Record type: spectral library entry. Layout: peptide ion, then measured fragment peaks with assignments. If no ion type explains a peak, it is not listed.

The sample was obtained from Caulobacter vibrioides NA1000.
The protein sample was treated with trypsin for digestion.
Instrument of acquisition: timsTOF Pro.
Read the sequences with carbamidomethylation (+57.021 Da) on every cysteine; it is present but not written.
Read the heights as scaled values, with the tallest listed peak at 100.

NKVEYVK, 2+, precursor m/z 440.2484
243.142   7 [b2]
317.664   3 [b5 2+]
324.198   6 [b3-H2O]
325.183   6 [b3-NH3]
367.197   8 [b6 2+]
383.230   12 [y6 2+]
409.240   9 [y3]
431.243   4 [precursor-H2O 2+]
431.730   5 [precursor-NH3 2+]
471.252   13 [b4]
520.275   22 [y4-H2O]
538.286   32 [y4]
606.321   9 [a5]
617.290   8 [b5-NH3]
634.315   14 [b5]
637.355   100 [y5]
765.450   22 [y6]
879.492   15 [precursor]
Confidence: 0.99

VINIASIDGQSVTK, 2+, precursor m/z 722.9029
248.158   6 [y2]
310.182   3 [b3-NH3]
327.199   42 [b3]
412.287   7 [a4]
434.266   8 [y4]
440.283   25 [b4]
511.320   14 [b5]
580.354   7 [b6-H2O]
598.353   6 [b6]
619.339   15 [y6]
664.848   3 [y13-NH3 2+]
693.428   3 [b7-H2O]
734.365   37 [y7]
847.447   29 [y8]
916.473   3 [y9-H2O]
934.484   56 [y9]
1005.520   100 [y10]
1118.600   7 [y11]
1119.604   7 [y11 isotope]
1232.650   11 [y12]
Confidence: 0.99